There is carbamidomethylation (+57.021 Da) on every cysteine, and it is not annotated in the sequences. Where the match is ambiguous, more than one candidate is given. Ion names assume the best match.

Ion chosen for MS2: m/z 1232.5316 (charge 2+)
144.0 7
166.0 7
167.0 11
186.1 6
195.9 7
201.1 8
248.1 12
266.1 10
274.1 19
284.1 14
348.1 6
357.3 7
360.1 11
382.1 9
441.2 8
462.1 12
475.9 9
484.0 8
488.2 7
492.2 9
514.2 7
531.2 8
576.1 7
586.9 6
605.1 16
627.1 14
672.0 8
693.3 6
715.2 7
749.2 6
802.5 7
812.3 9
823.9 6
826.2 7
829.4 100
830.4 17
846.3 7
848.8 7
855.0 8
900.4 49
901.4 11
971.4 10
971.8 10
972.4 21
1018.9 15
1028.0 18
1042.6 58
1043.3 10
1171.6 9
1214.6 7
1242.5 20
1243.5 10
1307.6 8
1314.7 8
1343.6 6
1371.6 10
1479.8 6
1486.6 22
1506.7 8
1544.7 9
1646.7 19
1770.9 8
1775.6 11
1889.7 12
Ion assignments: 360.1 [y(3) +NAR], 829.4 [y(7)], 900.4 [y(8) +A], 971.4 [y(9) +A], 1042.6 [y(10) +A], 1171.6 [y(11) +E], 1242.5 [y(12) +A], 1371.6 [y(13) +E], 1486.6 [y(14) +D], 1646.7 [y(15) +C], 823.9 [y(15)^2], 1775.6 [y(16) +E], 1889.7 [y(17) +N], 248.1 [b(2) +SC], 462.1 [b(4) +VD], 441.2 [y(4)-H2O], 715.2 [y(6)-NH3], 812.3 [y(7)-NH3], 830.4 [y(7)+i], 901.4 [y(8)+i], 1243.5 [y(12)+i]
Possible peptides:
  SCVDINECDEAEAAAPLCVNAR | very strong, 99%
Modified residues: only the fixed ones | Chemical formula: C97H158N30O39S3 | Calculated monoisotopic mass: 2463.0465 Da | Mass error: +0.9 ppm | Intensity explained: 52% | Cleavages seen: 14 of 21 | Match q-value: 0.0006

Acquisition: Proteolytic enzyme: trypsin. Fragmentation mode: HCD. Low-resolution MS/MS; allow 0.5 m/z on fragment masses.